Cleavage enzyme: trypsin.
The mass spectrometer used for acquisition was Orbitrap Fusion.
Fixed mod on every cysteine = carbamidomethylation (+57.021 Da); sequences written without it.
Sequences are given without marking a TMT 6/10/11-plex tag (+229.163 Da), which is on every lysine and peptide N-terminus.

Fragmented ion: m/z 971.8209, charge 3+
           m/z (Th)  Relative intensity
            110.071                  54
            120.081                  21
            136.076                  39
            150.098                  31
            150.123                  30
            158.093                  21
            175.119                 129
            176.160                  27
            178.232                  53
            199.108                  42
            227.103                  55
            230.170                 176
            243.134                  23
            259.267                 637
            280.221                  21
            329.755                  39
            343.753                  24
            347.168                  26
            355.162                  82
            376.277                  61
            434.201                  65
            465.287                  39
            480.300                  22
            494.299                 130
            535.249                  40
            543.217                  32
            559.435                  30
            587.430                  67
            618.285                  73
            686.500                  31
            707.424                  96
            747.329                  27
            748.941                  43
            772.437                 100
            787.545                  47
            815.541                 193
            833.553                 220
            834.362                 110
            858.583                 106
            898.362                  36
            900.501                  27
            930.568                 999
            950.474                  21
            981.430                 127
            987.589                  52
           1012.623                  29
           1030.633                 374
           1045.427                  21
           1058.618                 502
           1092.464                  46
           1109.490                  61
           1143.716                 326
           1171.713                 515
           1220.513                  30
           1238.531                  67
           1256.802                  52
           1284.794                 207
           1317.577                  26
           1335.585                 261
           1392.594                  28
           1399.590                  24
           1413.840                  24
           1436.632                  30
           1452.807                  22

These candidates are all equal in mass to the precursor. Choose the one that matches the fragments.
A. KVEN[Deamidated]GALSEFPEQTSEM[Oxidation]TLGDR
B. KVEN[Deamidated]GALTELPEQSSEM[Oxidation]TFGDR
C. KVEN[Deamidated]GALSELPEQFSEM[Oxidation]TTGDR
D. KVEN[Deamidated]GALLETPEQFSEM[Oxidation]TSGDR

D fits best. The matched b and y ions number 11 for A, 13 for B, 11 for C and 19 for D.

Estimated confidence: 99%
Identified fragments:
imm. F	120.081
y1-NH3	158.093
y1	175.119
TP internal	199.108
PE internal	227.103
intact tag	230.170
LE internal	243.134
b2++	343.753
y3	347.168
PEQ internal	355.162
y4	434.201
b5++	494.299
y5	535.249
a1	559.435
b1	587.430
y6-CH4SO	618.285
b2	686.500
b9++	707.424
y7-CH4SO	747.329
b10-H2O++	748.941
a3	787.545
b3	815.541
y8-CH4SO	834.362
y8	898.362
b4	930.568
y9-CH4SO	981.430
b5	987.589
a6	1030.633
y9	1045.427
b6	1058.618
y10-CH4SO	1109.490
a7	1143.716
b7	1171.713
y11-CH4SO	1238.531
a8	1256.802
b8	1284.794
y12-CH4SO	1335.585
y12	1399.590
b9	1413.840
y13-CH4SO	1436.632